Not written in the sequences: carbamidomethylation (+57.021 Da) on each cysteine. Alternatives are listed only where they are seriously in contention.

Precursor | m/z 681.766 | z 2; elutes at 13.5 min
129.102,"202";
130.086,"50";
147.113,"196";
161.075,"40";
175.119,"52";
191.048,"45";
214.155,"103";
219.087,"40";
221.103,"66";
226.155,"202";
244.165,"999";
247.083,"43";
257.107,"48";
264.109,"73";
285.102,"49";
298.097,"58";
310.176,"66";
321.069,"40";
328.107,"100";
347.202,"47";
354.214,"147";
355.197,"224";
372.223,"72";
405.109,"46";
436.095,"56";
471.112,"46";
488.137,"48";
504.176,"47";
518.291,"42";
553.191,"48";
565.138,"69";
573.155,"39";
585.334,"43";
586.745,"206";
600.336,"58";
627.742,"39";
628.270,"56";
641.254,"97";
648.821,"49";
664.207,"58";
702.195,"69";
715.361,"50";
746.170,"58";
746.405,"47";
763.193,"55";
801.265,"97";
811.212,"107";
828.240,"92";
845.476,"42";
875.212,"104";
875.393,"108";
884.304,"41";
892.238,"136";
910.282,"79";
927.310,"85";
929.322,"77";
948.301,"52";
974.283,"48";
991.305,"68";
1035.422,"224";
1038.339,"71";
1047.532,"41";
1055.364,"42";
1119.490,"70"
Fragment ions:
mz,ion
147.113,y1
244.165,y2
372.223,y3
600.336,y5
715.361,y6
875.393,y7
1035.422,y8
586.745,y9++
191.048,b1
328.107,b2
488.137,b3
763.193,b5
892.238,b6
991.305,b7
129.102,y1-H2O
130.086,y1-NH3
226.155,y2-H2O
354.214,y3-H2O
355.197,y3-NH3
264.109,b2-CH4SO
828.240,b6-CH4SO
927.310,b7-CH4SO
1055.364,b8-CH4SO
298.097,internal-HC
321.069,internal-CC
405.109,internal-CDE
436.095,internal-CCD
504.176,internal-CDEV
565.138,internal-CCDE
573.155,internal-HCCD
Top candidate: [Carbamyl]-M[Oxidation]HCCDEVQPK 0.99
Modifications: carbamylation on the N-terminus and oxidation on M1
Molecular formula: C52H83N17O20S3
Taxon: Homo sapiens

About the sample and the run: The biological material was derived from Homo sapiens. The sample: clinical group: histologically normal; time: adult; material: CD4+ T cells; extract: basic reversed-phase peptide fractionation; method: basic reversed-phase fractionation, LTQ Orbitrap Elite; fraction: 05. The protease here was trypsin. Method used for fragmentation: HCD.